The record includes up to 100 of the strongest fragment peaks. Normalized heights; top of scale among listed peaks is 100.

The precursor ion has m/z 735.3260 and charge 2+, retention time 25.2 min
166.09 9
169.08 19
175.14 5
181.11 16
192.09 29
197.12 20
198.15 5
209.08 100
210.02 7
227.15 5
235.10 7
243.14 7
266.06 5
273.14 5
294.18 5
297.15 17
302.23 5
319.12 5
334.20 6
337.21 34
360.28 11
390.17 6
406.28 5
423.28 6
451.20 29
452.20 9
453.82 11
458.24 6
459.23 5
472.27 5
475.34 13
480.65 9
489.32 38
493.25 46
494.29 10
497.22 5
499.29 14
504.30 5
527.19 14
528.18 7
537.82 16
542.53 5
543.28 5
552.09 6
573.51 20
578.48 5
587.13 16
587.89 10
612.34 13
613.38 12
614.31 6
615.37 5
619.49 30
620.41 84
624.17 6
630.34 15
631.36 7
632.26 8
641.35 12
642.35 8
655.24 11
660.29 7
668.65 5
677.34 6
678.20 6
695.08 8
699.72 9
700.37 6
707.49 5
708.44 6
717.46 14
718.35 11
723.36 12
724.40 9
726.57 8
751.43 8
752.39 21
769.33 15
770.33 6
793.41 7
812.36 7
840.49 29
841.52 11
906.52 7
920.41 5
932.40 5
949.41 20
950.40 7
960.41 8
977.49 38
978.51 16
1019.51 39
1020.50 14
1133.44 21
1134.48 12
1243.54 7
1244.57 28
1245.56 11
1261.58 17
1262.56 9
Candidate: AHQNPEYHPVYD (prob. 0.99)
Chemical formula: C66H88N18O21
Theoretical neutral mass: 1468.6371 Da
Intensity explained: 50%
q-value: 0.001
Observed mass: 1468.637 Da
Ion assignments: 181.11: a2, 209.08: b2, 297.15: y2, 319.12: b3-18, 337.21: b3, 423.28: a4, 451.20: b4, 452.20: b4 13C, 489.32: b8^2, 493.25: y4, 494.29: y4 13C, 537.82: b9^2, 612.34: y5-18, 630.34: y5, 660.29: b6-17, 677.34: b6, 726.57: p-18^2, 793.41: y6, 812.36: a7, 840.49: b7, 841.52: b7 13C, 949.41: a8, 960.41: b8-17, 977.49: b8, 978.51: b8 13C, 1019.51: y8, 1020.50: y8 13C, 1133.44: y9, 1134.48: y9 13C, 1243.54: y10-18, 1244.57: y10-17, 1245.56: y10-17 13C, 1261.58: y10, 1262.56: y10 13C

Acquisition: Recorded for this sample: organism: enrichment culture (Acetobacterium wieringae and Comamonas sp.); material: cells; medium: H2/bicarbonate minimal medium; treatment: no isoprene; time: 10 days. The sample was digested using trypsin. The mass spectrometer used was Orbitrap Fusion Lumos, with HCD as the fragmentation method. Low-resolution MS/MS; allow 0.5 m/z on fragment masses.